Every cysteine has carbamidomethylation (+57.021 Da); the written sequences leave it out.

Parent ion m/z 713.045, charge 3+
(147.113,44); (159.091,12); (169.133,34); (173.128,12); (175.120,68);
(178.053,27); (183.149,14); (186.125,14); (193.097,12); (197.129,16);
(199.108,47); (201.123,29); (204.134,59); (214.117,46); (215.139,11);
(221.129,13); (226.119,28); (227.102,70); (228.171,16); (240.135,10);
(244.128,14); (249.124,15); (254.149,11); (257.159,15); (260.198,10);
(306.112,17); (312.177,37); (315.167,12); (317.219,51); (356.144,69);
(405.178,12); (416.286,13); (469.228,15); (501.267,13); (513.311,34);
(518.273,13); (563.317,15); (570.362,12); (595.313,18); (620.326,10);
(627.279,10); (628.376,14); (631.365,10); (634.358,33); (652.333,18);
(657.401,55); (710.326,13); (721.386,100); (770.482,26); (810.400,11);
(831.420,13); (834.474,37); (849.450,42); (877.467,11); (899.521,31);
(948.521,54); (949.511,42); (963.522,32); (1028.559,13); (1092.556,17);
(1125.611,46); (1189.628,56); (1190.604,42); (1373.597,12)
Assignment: VKGTDKTFAPEEISAM[Oxidation]VLGK, probability 99%
Chemical formula: C94H157N23O31S
Calculated monoisotopic mass: 2136.1137 Da
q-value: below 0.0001
Species: Dreissena polymorpha
Neutral mass: 2136.113 Da
Order taken from the database: V1-K2, G3-D5, K6-F8
Peak identities:
147.113: y1
186.125: y2-H2O
204.134: y2
228.171: b2
306.112: int. SAM[Oxidation]
317.219: y3
356.144: int. PEE
405.178: int. SAM[Oxidation]V
416.286: y4
469.228: int. PEEI
501.267: b5
563.317: y5
570.362: y6-CH4SO
595.313: y11 2+
634.358: y6
652.333: b12 2+
721.386: y7
770.482: y8-CH4SO
834.474: y8
877.467: b8
899.521: y9-CH4SO
948.521: b9
963.522: y9
1028.559: b10-NH3
1092.556: y10
1125.611: y11-CH4SO
1189.628: y11

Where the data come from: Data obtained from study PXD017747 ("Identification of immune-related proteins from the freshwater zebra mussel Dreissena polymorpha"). Source organism: Dreissena polymorpha. Peptides were generated by digestion with trypsin. Spectra from Q Exactive HF.